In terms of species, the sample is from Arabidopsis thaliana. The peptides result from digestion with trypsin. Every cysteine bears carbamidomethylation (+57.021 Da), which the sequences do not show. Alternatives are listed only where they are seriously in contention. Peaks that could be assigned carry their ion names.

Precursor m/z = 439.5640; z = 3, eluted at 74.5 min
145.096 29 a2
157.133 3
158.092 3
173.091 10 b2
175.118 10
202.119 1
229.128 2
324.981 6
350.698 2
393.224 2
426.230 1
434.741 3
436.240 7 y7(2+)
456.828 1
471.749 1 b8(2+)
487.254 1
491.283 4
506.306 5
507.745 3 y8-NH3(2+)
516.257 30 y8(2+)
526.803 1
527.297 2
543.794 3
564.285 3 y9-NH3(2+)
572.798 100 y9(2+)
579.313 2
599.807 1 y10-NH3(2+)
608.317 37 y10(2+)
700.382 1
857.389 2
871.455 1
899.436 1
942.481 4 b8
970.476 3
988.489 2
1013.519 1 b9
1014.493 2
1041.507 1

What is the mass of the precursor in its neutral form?
Computed: 1315.670 Da. Method: (m/z − 1.00728) × 3.

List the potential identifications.
TALCVHLFARE 99%

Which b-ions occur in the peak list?
b2, b8 and b9.

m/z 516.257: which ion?
m/z 516.257 is y8(2+): the last 8 residues (CVHLFARE), charge 2+.

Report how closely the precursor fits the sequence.
Using the theoretical m/z of 439.5642, one obtains an error of -0.4 ppm.